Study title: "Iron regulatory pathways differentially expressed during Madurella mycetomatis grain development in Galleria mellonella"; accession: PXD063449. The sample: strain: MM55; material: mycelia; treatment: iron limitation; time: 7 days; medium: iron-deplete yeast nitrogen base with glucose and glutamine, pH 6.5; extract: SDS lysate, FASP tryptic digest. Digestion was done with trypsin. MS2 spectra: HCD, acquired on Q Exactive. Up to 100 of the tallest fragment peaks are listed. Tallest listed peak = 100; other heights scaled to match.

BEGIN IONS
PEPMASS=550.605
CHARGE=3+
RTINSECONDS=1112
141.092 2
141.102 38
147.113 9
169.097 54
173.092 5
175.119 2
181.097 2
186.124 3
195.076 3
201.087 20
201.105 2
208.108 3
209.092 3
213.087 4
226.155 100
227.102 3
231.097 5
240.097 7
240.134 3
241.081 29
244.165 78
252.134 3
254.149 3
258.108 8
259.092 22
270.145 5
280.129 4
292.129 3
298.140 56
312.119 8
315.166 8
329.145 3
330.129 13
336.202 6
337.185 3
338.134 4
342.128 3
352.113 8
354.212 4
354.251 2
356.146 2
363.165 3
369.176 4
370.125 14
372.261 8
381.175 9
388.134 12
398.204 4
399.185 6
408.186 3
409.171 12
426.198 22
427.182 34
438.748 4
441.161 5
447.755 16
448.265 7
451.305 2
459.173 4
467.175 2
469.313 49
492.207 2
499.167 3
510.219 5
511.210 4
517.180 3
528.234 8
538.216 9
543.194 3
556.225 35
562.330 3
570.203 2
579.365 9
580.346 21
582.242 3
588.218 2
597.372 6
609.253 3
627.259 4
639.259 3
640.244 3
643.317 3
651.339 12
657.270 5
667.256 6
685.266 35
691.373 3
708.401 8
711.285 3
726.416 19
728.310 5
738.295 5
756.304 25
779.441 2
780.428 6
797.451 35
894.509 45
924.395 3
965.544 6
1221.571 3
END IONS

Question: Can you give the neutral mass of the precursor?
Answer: Mass (neutral) 1648.793 Da, computed as (m/z − 1.00728) × 3.

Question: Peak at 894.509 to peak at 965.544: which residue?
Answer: Taking the difference yields 71.035, in agreement with alanine (A), residue mass 71.037.

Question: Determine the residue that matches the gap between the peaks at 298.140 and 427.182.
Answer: A difference of 129.042 is observed; it matches glutamate (E), residue mass 129.043.

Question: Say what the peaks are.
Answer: 141.102 (a2), 147.113 (y1), 169.097 (b2), 173.092 (internal-AE-CO), 201.087 (internal-AE), 226.155 (y2-H2O), 231.097 (internal-EE-CO), 240.097 (internal-EQ-H2O), 240.134 (internal-APA), 241.081 (internal-EE-H2O), 244.165 (y2), 258.108 (internal-EQ), 259.092 (internal-EE), 270.145 (a3), 280.129 (b3-H2O), 298.140 (b3), 312.119 (internal-AEE-H2O), 329.145 (internal-AEQ), 330.129 (internal-AEE), 354.212 (internal-QPK), 354.251 (y3-H2O), 369.176 (internal-EAPA), 370.125 (internal-EEE-H2O), 372.261 (y3), 388.134 (internal-EEE), 399.185 (a4), 409.171 (b4-H2O), 426.198 (internal-PAEQ), 427.182 (b4), 438.748 (y8-H2O++), 447.755 (y8++), 451.305 (y4-H2O), 459.173 (internal-AEEE), 469.313 (y4), 517.180 (internal-EEEE), 538.216 (b5-H2O), 556.225 (b5), 580.346 (y5-NH3), 597.372 (y5), 657.270 (a6), 667.256 (b6-H2O), 685.266 (b6), 708.401 (y6-H2O), 726.416 (y6), 728.310 (a7), 738.295 (b7-H2O), 756.304 (b7), 779.441 (y7-H2O), 780.428 (y7-NH3), 797.451 (y7), 894.509 (y8), 924.395 (b9), 965.544 (y9)

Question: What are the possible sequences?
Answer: PAEEEEAPAEQPKPK (confidence 0.99)

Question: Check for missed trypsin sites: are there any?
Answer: None were missed.

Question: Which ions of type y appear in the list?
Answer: y1, y2, y3, y4, y5, y6, y7, y8 and y9.